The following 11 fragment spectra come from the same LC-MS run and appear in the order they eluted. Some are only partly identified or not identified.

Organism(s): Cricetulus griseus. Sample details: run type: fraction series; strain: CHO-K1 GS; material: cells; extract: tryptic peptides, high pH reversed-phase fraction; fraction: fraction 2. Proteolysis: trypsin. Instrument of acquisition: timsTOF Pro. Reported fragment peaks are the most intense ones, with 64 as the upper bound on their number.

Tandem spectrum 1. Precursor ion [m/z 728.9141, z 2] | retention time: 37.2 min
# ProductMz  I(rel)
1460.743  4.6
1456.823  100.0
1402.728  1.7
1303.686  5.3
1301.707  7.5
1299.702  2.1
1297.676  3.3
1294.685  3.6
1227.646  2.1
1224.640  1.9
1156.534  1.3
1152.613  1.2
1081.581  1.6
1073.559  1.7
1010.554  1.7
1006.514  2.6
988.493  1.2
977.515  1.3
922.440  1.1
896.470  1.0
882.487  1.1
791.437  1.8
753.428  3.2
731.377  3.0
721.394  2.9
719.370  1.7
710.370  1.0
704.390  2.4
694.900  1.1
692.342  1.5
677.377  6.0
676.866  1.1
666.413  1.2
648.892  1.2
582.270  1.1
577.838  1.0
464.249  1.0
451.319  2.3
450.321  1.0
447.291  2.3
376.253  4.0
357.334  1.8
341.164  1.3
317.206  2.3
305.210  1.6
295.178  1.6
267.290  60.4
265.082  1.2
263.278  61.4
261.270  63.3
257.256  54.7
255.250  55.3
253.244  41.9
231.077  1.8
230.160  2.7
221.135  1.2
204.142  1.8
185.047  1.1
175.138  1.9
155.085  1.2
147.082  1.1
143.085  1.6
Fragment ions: 376.253 b1 | 447.291 b2 | 451.319 y1 | 666.413 y3 | 704.390 b4 | 882.487 y5 | 988.493 b7-H2O | 1006.514 b7 | 1010.554 y6 | 1081.581 y7 | 1456.823 prec
Proposed sequence: [TMTpro]-AAQESSQK[TMTpro] - fairly high
Chemical formula: C49[13C]14H107N13[15N]4O21 | Matched intensity: 22%

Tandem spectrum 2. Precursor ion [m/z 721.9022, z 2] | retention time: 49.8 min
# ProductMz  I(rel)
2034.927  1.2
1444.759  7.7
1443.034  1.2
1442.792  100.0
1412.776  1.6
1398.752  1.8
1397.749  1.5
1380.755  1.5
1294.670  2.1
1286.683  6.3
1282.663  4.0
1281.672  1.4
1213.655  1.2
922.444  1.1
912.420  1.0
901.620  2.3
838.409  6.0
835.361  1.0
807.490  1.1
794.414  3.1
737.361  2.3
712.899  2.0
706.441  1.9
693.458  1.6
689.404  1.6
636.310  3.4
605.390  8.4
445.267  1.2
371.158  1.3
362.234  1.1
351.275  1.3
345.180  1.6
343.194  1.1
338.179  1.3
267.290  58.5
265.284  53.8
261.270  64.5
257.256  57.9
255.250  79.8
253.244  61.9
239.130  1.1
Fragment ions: 605.390 y3 | 636.310 b3 | 689.404 y4-NH3 | 706.441 y4 | 712.899 prec-H2O++ | 737.361 b4 | 807.490 y5 | 838.409 b5 | 1442.792 prec
Proposed sequence: [TMTpro]-SEDTTPGK[TMTpro] - fairly high
Chemical formula: C49[13C]14H105N11[15N]4O22 | Matched intensity: 23%

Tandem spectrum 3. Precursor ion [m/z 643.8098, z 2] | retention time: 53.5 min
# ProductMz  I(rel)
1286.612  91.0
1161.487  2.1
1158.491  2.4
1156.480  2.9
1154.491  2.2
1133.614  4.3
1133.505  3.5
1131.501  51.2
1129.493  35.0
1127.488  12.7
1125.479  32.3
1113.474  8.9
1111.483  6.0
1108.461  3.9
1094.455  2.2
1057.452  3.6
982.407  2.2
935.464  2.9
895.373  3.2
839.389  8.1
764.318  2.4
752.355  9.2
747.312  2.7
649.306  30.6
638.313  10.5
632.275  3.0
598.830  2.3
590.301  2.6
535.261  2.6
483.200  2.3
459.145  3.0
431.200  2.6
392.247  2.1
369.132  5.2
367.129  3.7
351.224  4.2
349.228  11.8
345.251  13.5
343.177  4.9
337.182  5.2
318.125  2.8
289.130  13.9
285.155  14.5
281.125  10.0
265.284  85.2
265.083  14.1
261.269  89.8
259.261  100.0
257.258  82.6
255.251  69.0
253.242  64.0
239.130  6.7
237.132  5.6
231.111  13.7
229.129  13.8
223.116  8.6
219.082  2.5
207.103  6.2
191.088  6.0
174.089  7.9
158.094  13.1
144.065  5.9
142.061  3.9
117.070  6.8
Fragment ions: 158.094 y1-NH3 | 318.125 y2-NH3 | 392.247 b1 | 535.261 y4 | 632.275 y5-NH3 | 638.313 b3 | 649.306 y5 | 747.312 y6-NH3 | 752.355 b4 | 839.389 b5 | 895.373 y7 | 1286.612 prec
Proposed sequence: [TMTpro]-SMDNSLC[Carbamidomethyl]R - fairly high
Chemical formula: C44[13C]7H88N14[15N]2O18S2 | Matched intensity: 17%

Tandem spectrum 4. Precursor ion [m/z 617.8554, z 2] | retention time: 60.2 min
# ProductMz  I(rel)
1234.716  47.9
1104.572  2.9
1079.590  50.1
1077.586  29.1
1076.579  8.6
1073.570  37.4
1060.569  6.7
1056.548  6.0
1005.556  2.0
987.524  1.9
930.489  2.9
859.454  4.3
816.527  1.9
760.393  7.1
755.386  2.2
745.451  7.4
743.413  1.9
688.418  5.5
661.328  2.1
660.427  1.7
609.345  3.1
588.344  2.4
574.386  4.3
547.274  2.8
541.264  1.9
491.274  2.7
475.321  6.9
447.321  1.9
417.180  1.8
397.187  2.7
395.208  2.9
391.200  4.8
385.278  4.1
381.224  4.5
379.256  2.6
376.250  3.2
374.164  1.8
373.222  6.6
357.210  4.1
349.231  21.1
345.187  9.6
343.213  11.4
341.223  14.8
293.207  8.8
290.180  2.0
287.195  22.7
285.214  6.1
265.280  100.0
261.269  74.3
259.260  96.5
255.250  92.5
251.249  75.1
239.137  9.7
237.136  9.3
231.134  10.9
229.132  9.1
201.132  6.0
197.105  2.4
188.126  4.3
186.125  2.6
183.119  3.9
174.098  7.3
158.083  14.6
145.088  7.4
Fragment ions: 374.164 y3-NH3 | 376.250 b1 | 391.200 y3 | 447.321 a2 | 475.321 b2 | 547.274 y5 | 574.386 b3 | 609.345 prec-NH3++ | 661.328 y6 | 688.418 b4 | 745.451 b5 | 760.393 y7 | 859.454 y8
Proposed sequence: [TMTpro]-AVVNGVTDR - fairly high
Chemical formula: C46[13C]7H92N14[15N]2O17 | Matched intensity: 6%

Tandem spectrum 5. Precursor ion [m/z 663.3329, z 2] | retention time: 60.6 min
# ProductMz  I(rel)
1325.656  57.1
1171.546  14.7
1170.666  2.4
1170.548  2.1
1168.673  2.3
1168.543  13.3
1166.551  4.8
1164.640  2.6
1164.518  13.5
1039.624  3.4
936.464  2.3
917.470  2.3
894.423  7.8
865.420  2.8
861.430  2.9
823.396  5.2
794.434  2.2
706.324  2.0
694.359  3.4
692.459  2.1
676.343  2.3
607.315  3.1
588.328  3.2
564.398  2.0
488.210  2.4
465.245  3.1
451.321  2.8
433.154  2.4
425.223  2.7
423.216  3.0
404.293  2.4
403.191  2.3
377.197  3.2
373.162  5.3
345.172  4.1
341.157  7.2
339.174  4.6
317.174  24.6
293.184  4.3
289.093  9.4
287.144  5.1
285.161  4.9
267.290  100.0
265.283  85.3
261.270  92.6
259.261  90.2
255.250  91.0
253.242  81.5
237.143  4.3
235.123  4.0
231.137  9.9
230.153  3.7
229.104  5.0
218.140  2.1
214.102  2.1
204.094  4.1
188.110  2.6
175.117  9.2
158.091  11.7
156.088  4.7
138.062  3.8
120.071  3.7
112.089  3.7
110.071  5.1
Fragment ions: 158.091 y1-NH3 | 175.117 y1 | 465.245 b1 | 607.315 b3 | 676.343 b4-H2O | 694.359 b4 | 823.396 b5 | 861.430 y8 | 894.423 b6 | 1325.656 prec
Proposed sequence: [TMTpro]-C[Carbamidomethyl]AASEAWAR - fairly high
Chemical formula: C50[13C]7H89N15[15N]2O17S | Matched intensity: 12%

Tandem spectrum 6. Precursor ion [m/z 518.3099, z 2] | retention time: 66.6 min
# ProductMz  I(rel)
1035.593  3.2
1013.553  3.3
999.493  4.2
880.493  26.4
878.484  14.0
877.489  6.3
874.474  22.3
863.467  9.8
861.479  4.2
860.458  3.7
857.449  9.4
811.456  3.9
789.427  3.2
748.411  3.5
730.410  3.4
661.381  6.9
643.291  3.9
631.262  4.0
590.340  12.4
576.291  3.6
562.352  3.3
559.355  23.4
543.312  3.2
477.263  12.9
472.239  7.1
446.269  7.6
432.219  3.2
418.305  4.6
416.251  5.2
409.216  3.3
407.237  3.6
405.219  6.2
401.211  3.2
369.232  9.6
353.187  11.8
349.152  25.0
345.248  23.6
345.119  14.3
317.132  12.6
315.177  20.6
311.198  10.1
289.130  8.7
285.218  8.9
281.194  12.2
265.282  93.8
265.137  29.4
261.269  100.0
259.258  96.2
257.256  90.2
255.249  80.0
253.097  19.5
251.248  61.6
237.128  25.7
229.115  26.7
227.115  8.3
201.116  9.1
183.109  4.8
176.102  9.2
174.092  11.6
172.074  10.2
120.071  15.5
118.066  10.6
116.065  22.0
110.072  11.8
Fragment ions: 446.269 y4 | 477.263 b2 | 559.355 y5 | 562.352 a3 | 590.340 b3 | 661.381 b4 | 730.410 b5-H2O | 748.411 b5
Proposed sequence: [TMTpro]-GDLASIR - fairly high
Chemical formula: C38[13C]7H79N11[15N]2O14 | Matched intensity: 6%

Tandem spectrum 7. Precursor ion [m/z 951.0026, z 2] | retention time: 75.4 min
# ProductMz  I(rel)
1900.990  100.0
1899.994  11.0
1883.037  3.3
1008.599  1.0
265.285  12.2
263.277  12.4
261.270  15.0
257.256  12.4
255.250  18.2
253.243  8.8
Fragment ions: 1008.599 y8 | 1900.990 prec
Proposed sequence: [TMTpro]-PC[Carbamidomethyl]SEDAAAGSISK[TMTpro] - low

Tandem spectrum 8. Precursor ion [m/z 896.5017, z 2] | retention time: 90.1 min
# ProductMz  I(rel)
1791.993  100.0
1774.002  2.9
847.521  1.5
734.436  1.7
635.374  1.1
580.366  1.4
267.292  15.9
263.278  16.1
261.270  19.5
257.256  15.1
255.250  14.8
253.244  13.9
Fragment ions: 580.366 y2 | 635.374 b4 | 734.436 b5 | 847.521 b6 | 1791.993 prec
Proposed sequence: [TMTpro]-GSSVVLYSDEK[TMTpro] - fairly high
Chemical formula: C67[13C]14H132N14[15N]4O26 | Matched intensity: 52%

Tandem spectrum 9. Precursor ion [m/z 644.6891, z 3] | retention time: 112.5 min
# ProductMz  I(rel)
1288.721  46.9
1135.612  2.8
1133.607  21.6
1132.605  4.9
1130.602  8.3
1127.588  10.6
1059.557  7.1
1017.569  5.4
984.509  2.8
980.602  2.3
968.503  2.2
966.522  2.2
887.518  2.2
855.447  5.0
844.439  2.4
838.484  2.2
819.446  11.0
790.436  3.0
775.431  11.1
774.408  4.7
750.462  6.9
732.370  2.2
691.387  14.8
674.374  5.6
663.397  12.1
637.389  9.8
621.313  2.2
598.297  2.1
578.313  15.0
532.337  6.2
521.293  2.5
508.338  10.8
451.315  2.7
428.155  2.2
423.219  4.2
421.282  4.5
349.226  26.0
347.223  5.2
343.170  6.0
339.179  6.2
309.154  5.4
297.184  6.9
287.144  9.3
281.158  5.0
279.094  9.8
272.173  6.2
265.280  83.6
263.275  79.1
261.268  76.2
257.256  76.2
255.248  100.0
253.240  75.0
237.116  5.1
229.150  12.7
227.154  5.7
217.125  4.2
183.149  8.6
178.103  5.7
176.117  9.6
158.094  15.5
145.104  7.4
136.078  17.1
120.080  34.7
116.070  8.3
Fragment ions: 120.080 F immonium | 451.315 y1 | 508.338 y2 | 521.293 b2 | 578.313 b3 | 637.389 y3 | 663.397 a4 | 691.387 b4 | 750.462 y4 | 819.446 b5 | 966.522 b6
Proposed sequence: [TMTpro]-ESGLQFSELEGK[TMTpro] - fairly high
Chemical formula: C73[13C]14H140N16[15N]4O28 | Matched intensity: 13%

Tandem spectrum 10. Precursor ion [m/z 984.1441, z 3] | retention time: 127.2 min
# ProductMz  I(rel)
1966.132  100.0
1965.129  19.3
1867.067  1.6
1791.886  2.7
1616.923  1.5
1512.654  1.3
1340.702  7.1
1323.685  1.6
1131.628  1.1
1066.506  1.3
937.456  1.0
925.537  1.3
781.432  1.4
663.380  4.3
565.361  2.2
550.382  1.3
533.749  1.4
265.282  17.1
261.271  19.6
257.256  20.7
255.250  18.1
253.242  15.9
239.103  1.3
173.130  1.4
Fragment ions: 565.361 y2 | 663.380 b3 | 781.432 y4 | 937.456 b5 | 1066.506 b6 | 1323.685 y9-NH3 | 1340.702 y9
Proposed sequence: [TMTpro]-C[Carbamidomethyl]VVC[Carbamidomethyl]NEC[Carbamidomethyl]LDGVPFTVDSENK[TMTpro] - fairly high
Chemical formula: C112[13C]14H202N28[15N]4O42S3 | Matched intensity: 8%

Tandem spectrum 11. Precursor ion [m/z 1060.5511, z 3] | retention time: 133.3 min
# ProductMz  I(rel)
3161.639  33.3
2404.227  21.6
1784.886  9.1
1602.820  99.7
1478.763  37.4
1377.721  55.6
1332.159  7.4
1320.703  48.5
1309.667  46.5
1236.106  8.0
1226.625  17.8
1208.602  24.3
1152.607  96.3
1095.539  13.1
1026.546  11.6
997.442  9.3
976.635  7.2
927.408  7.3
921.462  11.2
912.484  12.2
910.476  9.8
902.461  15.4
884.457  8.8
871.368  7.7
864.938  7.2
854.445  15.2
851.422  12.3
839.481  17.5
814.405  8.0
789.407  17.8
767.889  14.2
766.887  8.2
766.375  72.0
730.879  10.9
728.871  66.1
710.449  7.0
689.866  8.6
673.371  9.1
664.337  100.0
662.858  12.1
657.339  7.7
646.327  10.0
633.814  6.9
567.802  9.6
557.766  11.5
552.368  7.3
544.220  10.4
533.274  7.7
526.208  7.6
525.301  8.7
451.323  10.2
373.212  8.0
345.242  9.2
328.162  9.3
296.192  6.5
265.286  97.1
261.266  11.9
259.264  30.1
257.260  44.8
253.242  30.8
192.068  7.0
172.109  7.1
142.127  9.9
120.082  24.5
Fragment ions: 120.082 F immonium | 296.192 y3-H2O++ | 451.323 y1 | 525.301 b2 | 552.368 y2 | 567.802 y8-H2O++ | 710.449 y4 | 730.879 y12-H2O++ | 839.481 y5 | 1095.539 b8-H2O | 1152.607 y8 | 1208.602 b9-H2O | 1226.625 b9 | 1309.667 b10-H2O | 1320.703 y10 | 1377.721 y11 | 1478.763 y12 | 1602.820 b13 | 1784.886 b15-H2O
Proposed sequence: [TMTpro]-GYEASVDSLTFGAVTGPAPSEETGTK[TMTpro] - fairly high
Chemical formula: C127[13C]14H221N29[15N]4O49 | Matched intensity: 39%